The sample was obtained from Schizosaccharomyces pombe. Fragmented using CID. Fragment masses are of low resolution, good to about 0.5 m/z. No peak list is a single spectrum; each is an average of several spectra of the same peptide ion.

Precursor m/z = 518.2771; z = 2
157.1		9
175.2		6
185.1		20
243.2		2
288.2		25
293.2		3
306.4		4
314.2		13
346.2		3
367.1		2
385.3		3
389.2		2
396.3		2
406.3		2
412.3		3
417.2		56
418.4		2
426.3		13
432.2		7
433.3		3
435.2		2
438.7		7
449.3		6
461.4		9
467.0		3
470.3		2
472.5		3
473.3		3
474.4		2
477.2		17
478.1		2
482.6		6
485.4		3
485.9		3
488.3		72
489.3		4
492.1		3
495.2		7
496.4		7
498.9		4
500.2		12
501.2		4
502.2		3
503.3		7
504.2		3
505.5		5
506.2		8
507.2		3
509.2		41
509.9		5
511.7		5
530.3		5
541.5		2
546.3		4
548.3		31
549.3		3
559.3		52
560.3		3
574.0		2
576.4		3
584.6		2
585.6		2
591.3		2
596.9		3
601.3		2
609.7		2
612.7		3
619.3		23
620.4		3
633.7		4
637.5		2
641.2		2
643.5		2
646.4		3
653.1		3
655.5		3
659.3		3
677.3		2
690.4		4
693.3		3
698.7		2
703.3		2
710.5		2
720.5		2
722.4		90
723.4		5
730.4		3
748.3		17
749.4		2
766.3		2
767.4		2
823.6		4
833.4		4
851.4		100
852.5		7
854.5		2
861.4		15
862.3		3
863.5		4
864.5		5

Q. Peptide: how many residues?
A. The peptide has 9 residues.

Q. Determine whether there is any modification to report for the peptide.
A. No, there is none to report.

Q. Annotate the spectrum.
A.
- a(2) or y(1)-18, 157.1
- y(1), 175.2
- b(2), 185.1
- y(2), 288.2
- b(3), 314.2
- y(3), 417.2
- y(3) 13C, 418.4
- y(7)^2, 426.3
- y(4)-18, 470.3
- b(4), 477.2
- b(4) 13C, 478.1
- y(4), 488.3
- y(4) 13C, 489.3
- p-18^2, 509.2
- b(5)-18, 530.3
- b(5), 548.3
- b(5) 13C, 549.3
- y(5), 559.3
- y(5) 13C, 560.3
- b(6)-18, 601.3
- b(6), 619.3
- b(6) 13C, 620.4
- y(6), 722.4
- y(6) 13C, 723.4
- b(7)-18, 730.4
- b(7), 748.3
- b(7) 13C, 749.4
- y(7), 851.4
- y(7) 13C, 852.5
- b(8), 861.4
- b(8) 13C, 862.3

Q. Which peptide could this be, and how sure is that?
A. ALEYAAELR
Confidence: near certain

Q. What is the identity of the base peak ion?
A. You are looking at y(7) at m/z 851.4, which corresponds to the last 7 residues (EYAAELR), charge 1+.

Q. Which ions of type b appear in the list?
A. b2, b3, b4, b5, b6, b7 and b8.

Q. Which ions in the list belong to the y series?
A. y1, y2, y3, y4, y5, y6 and y7.

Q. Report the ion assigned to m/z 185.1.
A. m/z 185.1 = b(2); the first 2 residues (AL), charge 1+.